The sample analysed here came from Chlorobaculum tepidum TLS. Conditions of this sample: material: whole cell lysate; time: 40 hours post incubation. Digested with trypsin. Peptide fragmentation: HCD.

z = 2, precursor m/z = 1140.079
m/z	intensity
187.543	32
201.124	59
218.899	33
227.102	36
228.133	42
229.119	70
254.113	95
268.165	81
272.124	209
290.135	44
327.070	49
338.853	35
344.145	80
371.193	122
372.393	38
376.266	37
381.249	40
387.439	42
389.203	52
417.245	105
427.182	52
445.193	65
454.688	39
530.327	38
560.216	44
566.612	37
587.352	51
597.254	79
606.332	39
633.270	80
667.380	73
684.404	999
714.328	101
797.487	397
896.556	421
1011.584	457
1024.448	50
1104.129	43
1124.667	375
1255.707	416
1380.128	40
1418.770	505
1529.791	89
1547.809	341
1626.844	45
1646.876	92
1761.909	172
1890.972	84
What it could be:
1) STTVEDVEYMLDVLPGIIER (99%)
Molecular formula: C100H163N23O35S | Calculated monoisotopic mass: 2278.1403 Da | Explained intensity: 86% | Order taken from the database: S1-T3, I18-R20
What each peak is: y_3+ 417.245 | y_4+ 530.327 | y_5+ 587.352 | y_6+ 684.404 | y_7+ 797.487 | y_8+ 896.556 | y_9+ 1011.584 | y_10+ 1124.667 | y_11+ 1255.707 | y_12+ 1418.770 | y_13+ 1547.809 | y_14+ 1646.876 | y_15+ 1761.909 | b_3+ 290.135 | b_4+ 389.203 | b_6+ 633.270 | b_9+ 1024.448 | y_6-NH3+ 667.380 | y_13-H2O+ 1529.791 | b_3-H2O+ 272.124 | b_4-H2O+ 371.193 | b_7-H2O+ 714.328 | internal TV 201.124 | internal VE 229.119 | internal LPG 268.165 | internal VED 344.145 | internal LPGI 381.249 | internal TVED 445.193